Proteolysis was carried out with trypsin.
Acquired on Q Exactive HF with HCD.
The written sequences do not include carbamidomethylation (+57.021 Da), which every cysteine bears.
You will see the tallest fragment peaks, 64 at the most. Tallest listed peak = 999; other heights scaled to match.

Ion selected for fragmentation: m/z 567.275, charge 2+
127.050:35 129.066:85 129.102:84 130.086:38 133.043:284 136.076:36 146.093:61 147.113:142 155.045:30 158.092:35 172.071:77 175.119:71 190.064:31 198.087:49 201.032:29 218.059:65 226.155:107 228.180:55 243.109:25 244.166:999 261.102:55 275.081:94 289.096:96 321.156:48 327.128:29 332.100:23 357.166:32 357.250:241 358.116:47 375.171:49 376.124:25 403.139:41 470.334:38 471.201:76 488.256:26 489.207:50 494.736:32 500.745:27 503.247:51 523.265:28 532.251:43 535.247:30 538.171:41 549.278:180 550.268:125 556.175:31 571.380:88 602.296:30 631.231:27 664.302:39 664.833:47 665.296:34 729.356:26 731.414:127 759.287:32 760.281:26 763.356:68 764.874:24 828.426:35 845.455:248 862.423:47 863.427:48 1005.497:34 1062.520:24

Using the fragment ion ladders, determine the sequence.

The precursor has m/z 567.275 and charge 2+, which gives a neutral mass of 1132.535 Da.

y ladder from the C-terminus, baseline water + proton = 19.018:
y1 147.113: +128.095 = K
y2 244.166: +97.053 = P
y3 357.250: +113.084 = L/I
y4 470.334: +113.084 = L/I
y5 571.380: +101.046 = T
y6 731.414: +160.034 = C(+57.02)
y7 845.455: +114.041 = N
Final y -> MH+: 288.09 = a gap consistent with C(+57.02) + Q

b series, N-terminal end first, starting from the mass of a proton (1.007):
b ion 129.066: +128.059 = a gap consistent with Q, or A + G
b ion 289.096: +160.030 = C(+57.02)
b ion 403.139: +114.043 = N

Putting the steps together: [128.059]CNCTLLPK. This is not a full sequence. L stands for leucine or isoleucine, which have the same mass.

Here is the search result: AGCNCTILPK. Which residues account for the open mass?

Gap 128.059 -> AG (128.059)
The peptide's calculated mass is 1132.537 Da.

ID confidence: 99%
Ions assigned: 129.066: b2; 129.102: y1-18; 130.086: y1-17; 133.043: imm C(cam); 147.113: y1; 190.064: internal-GC-28; 218.059: internal-GC; 226.155: y2-18; 244.166: y2; 261.102: a3; 275.081: internal-CN; 289.096: b3; 332.100: internal-GCN; 357.250: y3; 375.171: internal-CTI; 403.139: b4; 470.334: y4; 488.256: internal-CTIL; 494.736: y8-17(2+); 503.247: y8(2+); 571.380: y5; 731.414: y6; 759.287: b7-18; 760.281: b7-17; 828.426: y7-17; 845.455: y7
Probably co-isolated: GNAELNTHVVESESGR (3+), giving 172.071: b2; 175.119: y1; 243.109: b3; 535.247: y5; 763.356: y7; 862.423: y8